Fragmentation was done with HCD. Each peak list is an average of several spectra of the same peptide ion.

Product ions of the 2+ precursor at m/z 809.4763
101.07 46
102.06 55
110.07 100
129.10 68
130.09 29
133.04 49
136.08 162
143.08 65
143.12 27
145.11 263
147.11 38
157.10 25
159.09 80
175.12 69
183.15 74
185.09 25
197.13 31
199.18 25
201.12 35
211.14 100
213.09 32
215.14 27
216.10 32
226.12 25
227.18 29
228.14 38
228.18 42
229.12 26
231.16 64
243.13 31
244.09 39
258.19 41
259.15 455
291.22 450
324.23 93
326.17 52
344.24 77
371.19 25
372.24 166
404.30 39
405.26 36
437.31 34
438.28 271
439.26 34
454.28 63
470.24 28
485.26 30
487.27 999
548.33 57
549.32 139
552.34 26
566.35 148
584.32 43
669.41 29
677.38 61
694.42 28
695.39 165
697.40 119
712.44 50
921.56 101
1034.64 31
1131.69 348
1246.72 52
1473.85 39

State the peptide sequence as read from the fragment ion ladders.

The precursor's neutral mass is 1616.938 Da, given m/z 809.4763 and charge 2+.

y series, C-terminal residue first, counted from water plus a proton (19.018):
y1 291.22: +272.20 = K(+144.10)
y2 438.28: +147.06 = F
y3 566.35: +128.07 = Q
y4 695.39: +129.04 = E
y6 921.56: +226.17 = tentatively L/I + L/I
y7 1034.64: +113.08 = L/I
y8 1131.69: +97.05 = P
y9 1246.72: +115.03 = D
Difference between MH+ and the last y ion: 371.23 = a gap that could be A + R, or L/I + N, or Q + V, after taking off the terminal +144.10

b series | from N-terminus | start H+ (1.007):
b1 259.15: +258.14 = N with the terminal +144.10
b2 372.24: +113.09 = L/I
b3 487.27: +115.03 = D
b4 584.32: +97.05 = P
b5 697.40: +113.08 = L/I

These singly charged ions give only part of the sequence: (itraq4)-NLDPL<226.17>EQFK(itraq4). Leu and Ile weigh the same, so both are written L.

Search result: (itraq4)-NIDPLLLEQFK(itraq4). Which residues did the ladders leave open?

- LL: calculated 226.168, observed 226.17
Whole peptide: calculated 1616.938 Da, measured 1616.938.

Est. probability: 0.99
Matched peaks: 101.07: imm(Q); 102.06: imm(E); 145.11: intact tag; 183.15: int. PL-CO; 185.09: int. DP-CO; 199.18: int. LL-CO; 201.12: int. ID-CO; 211.14: int. PL; 213.09: int. DP; 215.14: int. LE-CO; 227.18: int. LL; 229.12: int. ID; 231.16: a1; 243.13: int. LE; 259.15: b1; 291.22: y1; 324.23: int. PLL; 326.17: int. IDP; 344.24: a2; 371.19: int. LEQ; 372.24: b2; 437.31: int. PLLL; 438.28: y2; 439.26: int. IDPL; 470.24: b3-NH3; 487.27: b3; 548.33: y3-H2O; 549.32: y3-NH3; 566.35: y3; 584.32: b4; 669.41: a5; 677.38: y4-H2O; 694.42: int. PLLLEQ; 695.39: y4; 697.40: b5; 921.56: y6; 1034.64: y7; 1131.69: y8; 1246.72: y9